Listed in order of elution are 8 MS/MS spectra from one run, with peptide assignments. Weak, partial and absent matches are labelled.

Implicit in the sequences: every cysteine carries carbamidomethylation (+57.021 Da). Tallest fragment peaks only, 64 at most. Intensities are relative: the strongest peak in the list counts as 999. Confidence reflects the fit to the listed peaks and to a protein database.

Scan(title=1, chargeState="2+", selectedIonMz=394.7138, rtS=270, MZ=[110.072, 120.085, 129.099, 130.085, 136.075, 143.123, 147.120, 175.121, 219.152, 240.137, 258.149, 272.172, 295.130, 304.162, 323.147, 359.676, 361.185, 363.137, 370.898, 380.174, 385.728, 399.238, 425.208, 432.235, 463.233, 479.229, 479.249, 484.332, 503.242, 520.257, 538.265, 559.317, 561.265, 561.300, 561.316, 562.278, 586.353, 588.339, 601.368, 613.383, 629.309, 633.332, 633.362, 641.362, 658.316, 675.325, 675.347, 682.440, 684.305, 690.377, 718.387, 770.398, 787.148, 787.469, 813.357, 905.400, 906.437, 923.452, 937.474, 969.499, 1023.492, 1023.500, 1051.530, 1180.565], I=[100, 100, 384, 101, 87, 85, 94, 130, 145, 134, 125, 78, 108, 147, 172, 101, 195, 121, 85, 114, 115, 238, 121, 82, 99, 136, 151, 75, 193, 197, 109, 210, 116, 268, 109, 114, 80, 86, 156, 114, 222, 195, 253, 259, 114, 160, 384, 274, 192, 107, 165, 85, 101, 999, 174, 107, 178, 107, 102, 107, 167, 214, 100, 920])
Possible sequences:
  INSLGER (0.85)
Chemical formula: C32H57N11O12
Calculated monoisotopic mass: 787.4188 Da
Matched intensity: 11%
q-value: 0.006
Ions assigned:
175.12  y1+
304.16  y2+
361.19  y3+
561.30  y5+
658.32  y6-NH3+
675.35  y6+

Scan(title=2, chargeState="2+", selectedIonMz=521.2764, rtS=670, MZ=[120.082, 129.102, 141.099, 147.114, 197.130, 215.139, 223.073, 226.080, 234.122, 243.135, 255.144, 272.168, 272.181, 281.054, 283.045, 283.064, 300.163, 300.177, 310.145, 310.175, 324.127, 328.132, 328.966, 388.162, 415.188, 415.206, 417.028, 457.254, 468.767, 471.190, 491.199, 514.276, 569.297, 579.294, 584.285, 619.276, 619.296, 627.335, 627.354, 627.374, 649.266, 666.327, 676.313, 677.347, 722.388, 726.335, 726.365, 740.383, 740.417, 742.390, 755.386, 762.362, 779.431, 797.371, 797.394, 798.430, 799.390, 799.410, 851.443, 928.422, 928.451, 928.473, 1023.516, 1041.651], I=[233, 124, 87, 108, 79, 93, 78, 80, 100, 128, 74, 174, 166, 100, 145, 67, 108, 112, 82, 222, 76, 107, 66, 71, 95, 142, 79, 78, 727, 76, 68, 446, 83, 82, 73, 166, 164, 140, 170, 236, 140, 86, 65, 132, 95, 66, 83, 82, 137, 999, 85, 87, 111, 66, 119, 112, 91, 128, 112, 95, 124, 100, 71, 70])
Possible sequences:
  LWDIGGQPR (0.95)
Chemical formula: C47H72N14O13
Calculated monoisotopic mass: 1040.5403 Da
Matched intensity: 28%
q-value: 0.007
Ions assigned:
255.14  y2-NH3+
272.17  y2+
272.18  a2+
300.18  b2+
415.21  b3+
457.25  y4+
514.28  y5+
627.35  y6+
742.39  y7+
928.47  y8+

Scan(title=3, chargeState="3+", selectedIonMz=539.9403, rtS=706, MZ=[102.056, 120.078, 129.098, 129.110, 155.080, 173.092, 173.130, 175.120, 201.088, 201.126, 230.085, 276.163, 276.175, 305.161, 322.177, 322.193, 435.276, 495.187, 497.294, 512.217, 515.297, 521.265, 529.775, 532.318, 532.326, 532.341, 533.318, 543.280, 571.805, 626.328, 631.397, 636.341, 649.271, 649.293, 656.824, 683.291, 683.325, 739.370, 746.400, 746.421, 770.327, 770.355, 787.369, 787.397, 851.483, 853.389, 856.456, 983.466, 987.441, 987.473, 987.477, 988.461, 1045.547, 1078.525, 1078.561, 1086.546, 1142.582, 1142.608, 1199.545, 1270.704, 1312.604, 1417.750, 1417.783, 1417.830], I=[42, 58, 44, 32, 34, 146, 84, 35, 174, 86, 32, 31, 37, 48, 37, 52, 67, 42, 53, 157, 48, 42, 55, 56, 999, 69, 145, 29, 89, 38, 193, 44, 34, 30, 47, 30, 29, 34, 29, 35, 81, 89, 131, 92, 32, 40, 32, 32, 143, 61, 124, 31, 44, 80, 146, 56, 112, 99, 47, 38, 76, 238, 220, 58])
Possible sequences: no peptide assigned

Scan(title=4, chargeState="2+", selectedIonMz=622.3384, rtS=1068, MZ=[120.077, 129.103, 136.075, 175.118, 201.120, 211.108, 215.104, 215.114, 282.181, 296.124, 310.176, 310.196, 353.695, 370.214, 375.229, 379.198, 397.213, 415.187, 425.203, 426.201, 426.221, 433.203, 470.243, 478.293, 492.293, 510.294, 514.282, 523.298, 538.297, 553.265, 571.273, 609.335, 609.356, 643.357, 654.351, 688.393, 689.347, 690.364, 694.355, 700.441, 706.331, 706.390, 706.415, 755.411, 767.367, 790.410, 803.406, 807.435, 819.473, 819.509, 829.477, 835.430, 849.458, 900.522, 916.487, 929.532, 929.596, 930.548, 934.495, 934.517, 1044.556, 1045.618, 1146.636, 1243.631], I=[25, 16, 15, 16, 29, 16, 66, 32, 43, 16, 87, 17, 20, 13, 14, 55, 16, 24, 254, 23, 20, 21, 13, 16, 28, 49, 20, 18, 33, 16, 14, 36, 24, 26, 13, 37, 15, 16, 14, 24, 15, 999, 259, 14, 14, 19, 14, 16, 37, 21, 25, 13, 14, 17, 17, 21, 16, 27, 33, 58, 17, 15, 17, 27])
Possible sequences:
  [Gln->pyro-Glu]-QVVDIPSFTVR (0.95)
Chemical formula: C57H90N14O17
Calculated monoisotopic mass: 1242.6608 Da
Matched intensity: 55%
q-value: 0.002
Ions assigned:
175.12  y1+
211.11  b2+
215.10  int VD
282.18  a3+
310.18  b3+
353.70  y6++
375.23  y3+
425.20  b4+
609.34  y5+
706.39  y6+
819.47  y7+
916.49  y8-H2O+
934.50  y8+

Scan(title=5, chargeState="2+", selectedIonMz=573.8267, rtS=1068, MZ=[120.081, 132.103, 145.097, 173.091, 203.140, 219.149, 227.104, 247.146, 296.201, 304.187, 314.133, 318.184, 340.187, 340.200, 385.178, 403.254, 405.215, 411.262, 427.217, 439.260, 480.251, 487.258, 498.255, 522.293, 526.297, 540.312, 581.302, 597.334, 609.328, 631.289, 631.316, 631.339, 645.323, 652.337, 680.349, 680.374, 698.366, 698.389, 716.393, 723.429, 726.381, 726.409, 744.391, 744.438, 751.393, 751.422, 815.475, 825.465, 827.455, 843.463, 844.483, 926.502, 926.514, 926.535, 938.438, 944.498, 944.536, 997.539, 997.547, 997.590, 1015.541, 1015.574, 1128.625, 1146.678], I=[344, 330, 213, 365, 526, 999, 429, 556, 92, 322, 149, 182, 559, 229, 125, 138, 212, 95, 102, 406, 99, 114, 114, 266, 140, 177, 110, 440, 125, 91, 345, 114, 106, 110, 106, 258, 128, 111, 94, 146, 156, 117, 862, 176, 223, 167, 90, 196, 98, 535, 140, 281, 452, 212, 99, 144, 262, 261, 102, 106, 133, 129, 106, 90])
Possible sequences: no peptide assigned

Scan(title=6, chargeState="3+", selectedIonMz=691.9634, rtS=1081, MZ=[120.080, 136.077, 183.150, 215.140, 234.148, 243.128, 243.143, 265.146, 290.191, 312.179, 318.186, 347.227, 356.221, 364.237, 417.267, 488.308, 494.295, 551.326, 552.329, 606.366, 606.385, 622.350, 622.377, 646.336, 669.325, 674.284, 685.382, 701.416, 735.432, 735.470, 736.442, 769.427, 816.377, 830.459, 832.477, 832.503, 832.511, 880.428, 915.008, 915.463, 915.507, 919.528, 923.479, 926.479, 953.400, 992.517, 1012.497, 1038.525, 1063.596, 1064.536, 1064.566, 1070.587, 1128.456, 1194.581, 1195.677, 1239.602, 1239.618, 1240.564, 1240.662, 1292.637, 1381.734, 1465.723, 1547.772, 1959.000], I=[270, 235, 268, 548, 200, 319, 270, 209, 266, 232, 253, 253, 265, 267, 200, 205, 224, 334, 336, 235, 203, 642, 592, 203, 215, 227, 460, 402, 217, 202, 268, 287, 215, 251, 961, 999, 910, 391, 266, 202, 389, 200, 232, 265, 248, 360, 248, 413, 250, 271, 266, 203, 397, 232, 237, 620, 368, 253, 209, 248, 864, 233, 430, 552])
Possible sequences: unassigned
Seems to contain ions of: IELLHPYGDNSPIAGFLSK (3+), giving y3+ 347.23, b3+ 356.22, y4+ 494.30, y9+ 919.53, b9+ 1038.53, b11+ 1239.60, y14+ 1465.72

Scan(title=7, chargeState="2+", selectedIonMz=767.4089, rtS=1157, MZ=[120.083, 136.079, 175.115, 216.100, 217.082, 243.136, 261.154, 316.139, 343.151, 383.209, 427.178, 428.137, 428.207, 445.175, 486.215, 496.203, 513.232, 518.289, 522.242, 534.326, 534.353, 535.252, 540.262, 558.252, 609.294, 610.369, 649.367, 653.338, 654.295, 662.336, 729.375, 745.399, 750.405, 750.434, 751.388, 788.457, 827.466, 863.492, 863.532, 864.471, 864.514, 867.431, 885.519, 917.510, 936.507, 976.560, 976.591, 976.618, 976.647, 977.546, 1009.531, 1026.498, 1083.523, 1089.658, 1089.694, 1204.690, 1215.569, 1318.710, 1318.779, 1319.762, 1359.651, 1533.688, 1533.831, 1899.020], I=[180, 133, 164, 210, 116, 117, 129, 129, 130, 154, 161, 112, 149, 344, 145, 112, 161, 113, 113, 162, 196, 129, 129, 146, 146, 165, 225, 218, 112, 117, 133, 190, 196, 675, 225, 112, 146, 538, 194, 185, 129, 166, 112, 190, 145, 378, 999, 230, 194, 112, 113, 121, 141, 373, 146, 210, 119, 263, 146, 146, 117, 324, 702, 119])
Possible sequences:
  NTNDILITDFLVR (0.90)
Chemical formula: C68H112N18O22
Calculated monoisotopic mass: 1532.8199 Da
Matched intensity: 35%
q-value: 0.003
Ions assigned:
120.08  immonium F
216.10  b2+
428.14  b4-NH3+
445.18  b4+
558.25  b5+
649.37  y5+
653.34  b6-H2O+
750.41  y6+
863.49  y7+
976.59  y8+
1089.66  y9+
1204.69  y10+
1533.83  precursor+

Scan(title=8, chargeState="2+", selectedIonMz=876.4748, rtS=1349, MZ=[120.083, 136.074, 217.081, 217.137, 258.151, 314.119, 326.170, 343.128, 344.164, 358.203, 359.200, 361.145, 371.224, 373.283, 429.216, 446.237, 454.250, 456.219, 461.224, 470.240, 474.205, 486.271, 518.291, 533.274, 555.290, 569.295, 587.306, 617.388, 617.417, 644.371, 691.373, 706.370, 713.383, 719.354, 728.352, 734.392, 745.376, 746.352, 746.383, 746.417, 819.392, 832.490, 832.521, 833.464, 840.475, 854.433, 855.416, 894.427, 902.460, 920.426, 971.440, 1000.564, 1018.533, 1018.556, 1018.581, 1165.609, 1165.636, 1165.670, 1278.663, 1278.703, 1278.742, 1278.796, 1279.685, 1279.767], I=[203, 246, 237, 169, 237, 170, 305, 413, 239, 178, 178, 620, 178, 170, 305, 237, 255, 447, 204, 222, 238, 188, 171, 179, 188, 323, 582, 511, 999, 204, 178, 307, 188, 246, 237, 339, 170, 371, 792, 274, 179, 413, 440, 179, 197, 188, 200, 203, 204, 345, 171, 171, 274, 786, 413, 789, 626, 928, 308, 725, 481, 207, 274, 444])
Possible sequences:
  DTSGILFWSQPFLLK (0.90)
Chemical formula: C85H126N18O22
Calculated monoisotopic mass: 1750.9294 Da
Matched intensity: 19%
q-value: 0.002
Ions assigned:
120.08  immonium F
217.08  b2+
343.13  b4-H2O+
373.28  y3+
569.30  b6-H2O+
587.31  b6+
832.49  y7+
1000.56  y8-H2O+
1018.58  y8+
1165.64  y9+
1278.74  y10+

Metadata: organism=Strongyloides stercoralis. The sample: material: infective third-stage larvae (iL3); time: 3 days agar plate culture; extract: RapiGest SF in TEAB lysate, tryptic digest. Enzymatic digestion was performed using trypsin. The spectra were recorded on TripleTOF 5600.